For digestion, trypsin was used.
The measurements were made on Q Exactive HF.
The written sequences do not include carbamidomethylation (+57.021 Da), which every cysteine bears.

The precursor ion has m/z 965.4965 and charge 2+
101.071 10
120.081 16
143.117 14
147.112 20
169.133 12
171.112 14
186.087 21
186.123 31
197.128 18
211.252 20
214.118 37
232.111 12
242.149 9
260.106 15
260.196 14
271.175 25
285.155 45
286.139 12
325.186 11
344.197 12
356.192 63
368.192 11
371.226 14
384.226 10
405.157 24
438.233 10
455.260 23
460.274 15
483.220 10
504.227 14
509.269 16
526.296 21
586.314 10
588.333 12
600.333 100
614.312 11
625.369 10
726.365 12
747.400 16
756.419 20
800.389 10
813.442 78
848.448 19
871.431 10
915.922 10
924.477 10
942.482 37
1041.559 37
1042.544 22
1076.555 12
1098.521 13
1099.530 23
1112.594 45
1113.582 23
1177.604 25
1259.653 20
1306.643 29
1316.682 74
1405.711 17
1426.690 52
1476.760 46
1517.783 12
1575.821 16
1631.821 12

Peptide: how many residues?
Peptide length = 20 residues.

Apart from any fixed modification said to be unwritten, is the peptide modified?
Negative.

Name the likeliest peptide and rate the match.
GAGIDSLGFAVEGPAQAEIK
Chance of being right: 99%

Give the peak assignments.
y8 813.44
y13 1316.68
y11 1112.59
y10 1041.56
y9 942.48
b12-H2O 1099.53
b3 186.09
y1 147.11
y7 756.42
y12 1259.65
F immonium 120.08
y4 460.27
y3-H2O 371.23
y2 260.20
y16 1631.82
internal GID 286.14
y5 588.33
b7 614.31
internal PAQA 368.19
b9-H2O 800.39
a7 586.31
b6-H2O 483.22
b10-H2O 871.43
a2 101.07
y9-H2O 924.48
internal AGI 242.15
Probably mixed in: NVAAVAVETDITFPQVEK/2 at m/z 966.01, with b2 214.12, b3 285.16, b4 356.19, b5 455.26, b6 526.30, y5 600.33, b7 625.37, y6 747.40, y7 848.45, y9 1076.56, y10 1177.60, y11 1306.64, y12 1405.71, y13 1476.76, y14 1575.82